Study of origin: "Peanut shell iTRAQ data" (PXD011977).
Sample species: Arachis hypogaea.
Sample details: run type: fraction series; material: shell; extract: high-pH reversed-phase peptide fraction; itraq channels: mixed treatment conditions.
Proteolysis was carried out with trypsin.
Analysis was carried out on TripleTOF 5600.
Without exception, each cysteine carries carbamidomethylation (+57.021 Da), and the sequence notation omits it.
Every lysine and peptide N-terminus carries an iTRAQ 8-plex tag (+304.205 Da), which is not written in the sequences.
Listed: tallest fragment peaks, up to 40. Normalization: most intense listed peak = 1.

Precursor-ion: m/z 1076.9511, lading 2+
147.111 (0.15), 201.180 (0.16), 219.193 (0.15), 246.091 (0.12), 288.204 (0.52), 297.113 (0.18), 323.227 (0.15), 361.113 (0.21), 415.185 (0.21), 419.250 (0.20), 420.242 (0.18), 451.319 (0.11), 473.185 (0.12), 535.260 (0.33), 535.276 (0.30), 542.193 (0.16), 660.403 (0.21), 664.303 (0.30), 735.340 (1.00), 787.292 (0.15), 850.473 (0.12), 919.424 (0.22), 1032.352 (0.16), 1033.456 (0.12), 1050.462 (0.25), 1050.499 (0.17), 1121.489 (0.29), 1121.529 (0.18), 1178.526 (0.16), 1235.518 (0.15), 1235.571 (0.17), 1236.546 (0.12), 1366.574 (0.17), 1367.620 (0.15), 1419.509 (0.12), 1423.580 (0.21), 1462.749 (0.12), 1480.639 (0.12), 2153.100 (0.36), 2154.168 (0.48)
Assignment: DDEAPSMAGGMGGMGGMDY
Chance of being right: 0.99
Lower-ranked matches: none
Theoretical neutral mass: 2151.8524 Da | Error: +16.4 ppm | Cleavages seen: 14 of 18 | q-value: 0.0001 | Protein's organism: Arachis hypogaea | Order not fixed by the main ion series: P5-S6, G15-M17, D18-Y19
Interpreted peaks:
147.111 (0.15) [?], 201.180 (0.16) [?], 219.193 (0.15) [?], 246.091 (0.12) [int(GGM)], 288.204 (0.52) [?], 297.113 (0.18) [y2], 323.227 (0.15) [?], 361.113 (0.21) [int(GGMD)], 415.185 (0.21) [?], 419.250 (0.20) [?], 420.242 (0.18) [b1], 451.319 (0.11) [?], 473.185 (0.12) [?], 535.260 (0.33) [b2], 535.276 (0.30) [?], 542.193 (0.16) [y5], 660.403 (0.21) [?], 664.303 (0.30) [b3], 735.340 (1.00) [b4], 787.292 (0.15) [?], 850.473 (0.12) [?], 919.424 (0.22) [b6], 1032.352 (0.16) [y11], 1033.456 (0.12) [?], 1050.462 (0.25) [b7], 1050.499 (0.17) [?], 1121.489 (0.29) [b8], 1121.529 (0.18) [?], 1178.526 (0.16) [b9], 1235.518 (0.15) [?], 1235.571 (0.17) [b10], 1236.546 (0.12) [?], 1366.574 (0.17) [b11], 1367.620 (0.15) [?], 1419.509 (0.12) [?], 1423.580 (0.21) [b12], 1462.749 (0.12) [?], 1480.639 (0.12) [b13], 2153.100 (0.36) [?], 2154.168 (0.48) [?]